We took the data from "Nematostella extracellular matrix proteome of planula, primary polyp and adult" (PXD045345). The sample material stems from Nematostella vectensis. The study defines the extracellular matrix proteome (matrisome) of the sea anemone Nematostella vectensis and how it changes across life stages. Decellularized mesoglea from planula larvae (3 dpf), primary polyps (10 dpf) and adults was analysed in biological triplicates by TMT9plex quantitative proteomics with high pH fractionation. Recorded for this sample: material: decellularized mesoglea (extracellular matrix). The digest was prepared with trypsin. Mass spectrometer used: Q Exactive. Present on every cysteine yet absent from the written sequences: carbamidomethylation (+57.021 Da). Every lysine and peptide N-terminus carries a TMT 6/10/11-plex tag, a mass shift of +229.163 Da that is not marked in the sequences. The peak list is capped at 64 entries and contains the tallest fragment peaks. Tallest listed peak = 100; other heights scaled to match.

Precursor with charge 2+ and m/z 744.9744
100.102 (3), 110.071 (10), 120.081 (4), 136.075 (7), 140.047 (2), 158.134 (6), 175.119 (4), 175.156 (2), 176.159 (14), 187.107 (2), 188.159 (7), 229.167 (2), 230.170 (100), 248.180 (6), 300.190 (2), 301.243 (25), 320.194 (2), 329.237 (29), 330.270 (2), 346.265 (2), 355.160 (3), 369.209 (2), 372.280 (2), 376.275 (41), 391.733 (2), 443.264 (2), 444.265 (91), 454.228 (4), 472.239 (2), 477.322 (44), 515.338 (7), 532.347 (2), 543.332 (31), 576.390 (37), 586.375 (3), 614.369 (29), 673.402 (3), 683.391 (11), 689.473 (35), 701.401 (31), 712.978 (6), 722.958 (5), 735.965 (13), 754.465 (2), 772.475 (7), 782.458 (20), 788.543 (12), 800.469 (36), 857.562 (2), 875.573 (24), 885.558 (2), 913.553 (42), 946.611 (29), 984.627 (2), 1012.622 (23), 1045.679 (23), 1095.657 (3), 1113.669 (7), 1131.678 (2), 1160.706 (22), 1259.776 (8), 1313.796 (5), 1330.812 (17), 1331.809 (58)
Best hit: VDVASVIVTK (99%)
Modified residues: only the fixed ones
Formula: C62[13C]8H123N13[15N]2O19
Precursor mass error: +0.9 ppm
Intensity explained: 80%
Bond coverage: 9 of 9
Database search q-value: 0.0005
Marked peaks: 376.28: y1+, 477.32: y2+, 576.39: y3+, 689.47: y4+, 788.54: y5+, 875.57: y6+, 946.61: y7+, 1045.68: y8+, 1160.71: y9+, 329.24: b1+, 444.27: b2+, 543.33: b3+, 614.37: b4+, 701.40: b5+, 800.47: b6+, 913.55: b7+, 1012.62: b8+, 1113.67: b9+, 857.56: y6-H2O+, 683.39: b5-H2O+, 782.46: b6-H2O+, 1095.66: b9-H2O+, 301.24: a1+, 515.34: a3+, 586.38: a4+, 673.40: a5+, 772.48: a6+, 885.56: a7+, 984.63: a8+, 735.97: precursor-H2O++, 187.11: int SV, 300.19: int SVI, 230.17: cleaved tag